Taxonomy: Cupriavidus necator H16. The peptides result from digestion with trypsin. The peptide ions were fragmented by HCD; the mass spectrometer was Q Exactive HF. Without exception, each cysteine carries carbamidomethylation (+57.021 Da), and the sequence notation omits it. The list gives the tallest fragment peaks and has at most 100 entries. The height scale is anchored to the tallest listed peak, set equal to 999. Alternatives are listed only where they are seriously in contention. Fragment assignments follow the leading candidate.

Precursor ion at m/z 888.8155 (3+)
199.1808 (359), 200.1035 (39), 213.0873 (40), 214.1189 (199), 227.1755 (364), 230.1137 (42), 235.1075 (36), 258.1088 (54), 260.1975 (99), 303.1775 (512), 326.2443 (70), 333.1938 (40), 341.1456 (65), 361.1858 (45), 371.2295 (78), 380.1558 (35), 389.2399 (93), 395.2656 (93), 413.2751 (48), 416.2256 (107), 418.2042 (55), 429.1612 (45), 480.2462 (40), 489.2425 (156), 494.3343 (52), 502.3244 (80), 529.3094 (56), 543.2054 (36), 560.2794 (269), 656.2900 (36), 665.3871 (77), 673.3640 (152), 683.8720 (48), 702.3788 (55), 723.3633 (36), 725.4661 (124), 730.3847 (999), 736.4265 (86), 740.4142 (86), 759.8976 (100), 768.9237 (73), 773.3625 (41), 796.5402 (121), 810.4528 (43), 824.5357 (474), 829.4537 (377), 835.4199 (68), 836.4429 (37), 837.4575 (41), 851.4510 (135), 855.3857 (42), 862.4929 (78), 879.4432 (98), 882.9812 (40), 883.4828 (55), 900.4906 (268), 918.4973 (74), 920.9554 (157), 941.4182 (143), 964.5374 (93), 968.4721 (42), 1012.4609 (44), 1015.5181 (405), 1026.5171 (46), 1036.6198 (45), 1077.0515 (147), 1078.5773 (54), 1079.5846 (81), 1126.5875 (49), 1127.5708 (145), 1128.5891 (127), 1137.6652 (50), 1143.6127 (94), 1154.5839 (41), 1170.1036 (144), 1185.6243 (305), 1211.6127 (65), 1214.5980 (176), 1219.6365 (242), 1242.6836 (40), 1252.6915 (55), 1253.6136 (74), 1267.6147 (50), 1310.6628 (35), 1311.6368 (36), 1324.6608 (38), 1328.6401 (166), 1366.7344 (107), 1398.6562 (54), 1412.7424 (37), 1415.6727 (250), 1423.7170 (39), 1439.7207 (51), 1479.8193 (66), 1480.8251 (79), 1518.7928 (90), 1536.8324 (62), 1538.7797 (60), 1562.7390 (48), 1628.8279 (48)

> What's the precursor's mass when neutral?
2663.425 Da, calculated as (m/z − 1.00728) × 3.

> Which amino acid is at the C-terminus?
R = arginine.

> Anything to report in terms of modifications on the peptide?
Yes, it bears deamidation on N10.

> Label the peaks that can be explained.
199.1808 a(2)
213.0873 int(PN[+0.9840])
227.1755 b(2)
258.1088 int(AAD)
303.1775 y(2)
326.2443 b(3)
395.2656 b(4)-H2O
413.2751 b(4)
418.2042 y(3)
429.1612 int(PN[+0.9840]TD)
489.2425 y(4)
494.3343 b(5)-H2O
543.2054 int(PN[+0.9840]TDN)
560.2794 y(5)
656.2900 int(PN[+0.9840]TDNL)
673.3640 y(6)
683.8720 b(13)^2
725.4661 b(7)
730.3847 y(7)
740.4142 b(14)^2
768.9237 b(15)^2
796.5402 a(8)
824.5357 b(8)
829.4537 y(8)
882.9812 b(17)^2
883.4828 b(17)^2 M+1
900.4906 y(9)
918.4973 b(18)^2
920.9554 y(18)^2
1015.5181 y(10)
1036.6198 b(10)
1077.0515 y(21)^2
1126.5875 y(22)^2
1137.6652 b(11)
1170.1036 y(23)^2
1185.6243 y(12)
1219.6365 y(24)^2
1252.6915 b(12)
1366.7344 b(13)
1412.7424 y(14)
1479.8193 b(14)
1480.8251 b(14) M+1
1536.8324 b(15)
1628.8279 y(16)

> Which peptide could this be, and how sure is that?
LIVSVGRVPN[+0.9840]TDNLGLDAVGLAADQR, 0.95

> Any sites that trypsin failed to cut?
1, located after R7.

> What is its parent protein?
Dihydrolipoyl dehydrogenase (odhL, P52992), residues 275 to 300.